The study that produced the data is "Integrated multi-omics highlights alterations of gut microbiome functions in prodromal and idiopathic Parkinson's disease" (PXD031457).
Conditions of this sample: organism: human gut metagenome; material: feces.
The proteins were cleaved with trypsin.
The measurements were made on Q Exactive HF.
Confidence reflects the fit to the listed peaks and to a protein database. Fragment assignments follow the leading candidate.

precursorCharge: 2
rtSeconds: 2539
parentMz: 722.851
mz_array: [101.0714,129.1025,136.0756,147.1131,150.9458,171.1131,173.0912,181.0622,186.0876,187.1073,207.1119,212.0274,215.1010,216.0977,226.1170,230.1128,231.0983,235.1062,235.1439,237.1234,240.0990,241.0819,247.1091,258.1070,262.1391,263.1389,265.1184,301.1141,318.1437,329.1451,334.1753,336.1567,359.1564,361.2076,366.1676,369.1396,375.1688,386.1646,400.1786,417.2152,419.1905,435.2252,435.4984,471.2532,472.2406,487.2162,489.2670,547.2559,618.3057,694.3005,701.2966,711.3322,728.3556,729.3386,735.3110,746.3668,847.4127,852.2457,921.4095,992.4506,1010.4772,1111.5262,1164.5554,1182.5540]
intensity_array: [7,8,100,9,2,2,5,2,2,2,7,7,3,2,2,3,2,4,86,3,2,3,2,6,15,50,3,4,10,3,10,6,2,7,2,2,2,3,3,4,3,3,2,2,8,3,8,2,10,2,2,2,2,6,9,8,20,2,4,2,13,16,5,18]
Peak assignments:
Q immonium 101.0714
y1-H2O 129.1025
Y immonium 136.0756
y1 147.1131
internal AT 173.0912
internal VD-CO 187.1073
internal YA-CO 207.1119
internal VD 215.1010
internal TQ 230.1128
internal YA 235.1062
a2 235.1439
internal TY-CO 237.1234
internal QE-H2O 240.0990
internal TY-H2O 247.1091
internal QE 258.1070
y2 262.1391
b2 263.1389
internal TY 265.1184
internal YAT-H2O 318.1437
b3 334.1753
internal YAT 336.1567
internal TQE 359.1564
y3 361.2076
internal TYT 366.1676
internal QEQ 386.1646
b4-H2O 417.2152
b4 435.2252
y4-H2O 471.2532
y4-NH3 472.2406
internal TQEQ 487.2162
y4 489.2670
y9-H2O++ 547.2559
y5 618.3057
y6-H2O 728.3556
y6-NH3 729.3386
y6 746.3668
y7 847.4127
y8 1010.4772
y9 1111.5262
y10-H2O 1164.5554
y10 1182.5540
Assignment: VYATYTQEQVDK (prob. 0.99)
Mods: none
Explained intensity: 88%
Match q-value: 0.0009
Termini: one end was not made by the enzyme